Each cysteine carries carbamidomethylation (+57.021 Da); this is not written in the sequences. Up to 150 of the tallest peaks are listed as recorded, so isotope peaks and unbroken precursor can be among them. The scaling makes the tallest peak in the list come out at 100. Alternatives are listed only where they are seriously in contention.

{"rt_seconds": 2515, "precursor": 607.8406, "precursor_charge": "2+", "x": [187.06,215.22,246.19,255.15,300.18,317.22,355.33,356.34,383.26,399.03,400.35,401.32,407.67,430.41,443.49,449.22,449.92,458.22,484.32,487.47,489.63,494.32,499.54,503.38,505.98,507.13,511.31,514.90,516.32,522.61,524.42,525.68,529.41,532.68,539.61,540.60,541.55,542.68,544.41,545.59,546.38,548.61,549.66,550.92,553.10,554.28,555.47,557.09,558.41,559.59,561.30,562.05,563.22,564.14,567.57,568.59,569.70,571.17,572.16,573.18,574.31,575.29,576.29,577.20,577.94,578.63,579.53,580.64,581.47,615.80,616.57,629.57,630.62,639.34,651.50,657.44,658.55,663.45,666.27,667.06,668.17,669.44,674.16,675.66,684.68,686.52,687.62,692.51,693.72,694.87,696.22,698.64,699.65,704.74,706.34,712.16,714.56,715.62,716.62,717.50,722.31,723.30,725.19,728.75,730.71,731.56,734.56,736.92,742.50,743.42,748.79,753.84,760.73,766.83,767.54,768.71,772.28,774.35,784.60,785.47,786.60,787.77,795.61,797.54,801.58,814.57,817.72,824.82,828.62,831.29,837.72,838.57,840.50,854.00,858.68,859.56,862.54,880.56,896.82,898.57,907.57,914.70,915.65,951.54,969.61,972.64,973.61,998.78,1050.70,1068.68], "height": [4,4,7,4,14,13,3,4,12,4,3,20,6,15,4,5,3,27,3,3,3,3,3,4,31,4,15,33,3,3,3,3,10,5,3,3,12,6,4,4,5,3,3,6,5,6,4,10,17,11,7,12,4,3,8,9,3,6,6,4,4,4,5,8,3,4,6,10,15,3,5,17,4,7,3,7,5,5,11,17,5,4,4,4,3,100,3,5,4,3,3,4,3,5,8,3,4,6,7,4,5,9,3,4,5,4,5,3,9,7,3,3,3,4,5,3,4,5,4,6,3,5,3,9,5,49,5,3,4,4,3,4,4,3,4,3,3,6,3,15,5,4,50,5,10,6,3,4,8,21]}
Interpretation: DALTQGAQLAVK
Posterior probability: 0.99
PTMs: none
Elemental formula: C52H91N15O18
Theoretical neutral mass: 1213.6667 Da
Precursor error: -0.0 ppm
Intensity explained: 45%
Neutral mass: 1213.667 Da
Stretches of unproven order: D1-A2
Peak identities: y(2) at 246.19, y(3) at 317.22, y(4) at 430.41, y(5) at 558.41, y(6) at 629.57, y(7) at 686.52, y(8) at 814.57, y(9) at 915.65, y(10)++ at 514.90, b(3) at 300.18, b(4) at 401.32, b(5) at 529.41, b(7) at 657.44, b(8) at 785.47, b(9) at 898.57, b(10) at 969.61, b(11) at 1068.68, y(8)-NH3 at 797.54, y(10)-H2O++ at 505.98, b(4)-H2O at 383.26, b(5)-H2O at 511.31, b(9)-H2O at 880.56, b(11)-H2O at 1050.70, y(11)-H2O++ or y(5)-NH3 at 541.55, y(6) iso1 at 630.62, y(7) iso1 at 687.62, b(8) iso1 at 786.60

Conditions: The proteins were cleaved with trypsin. The fragment scans are low resolution (about ±0.5 m/z).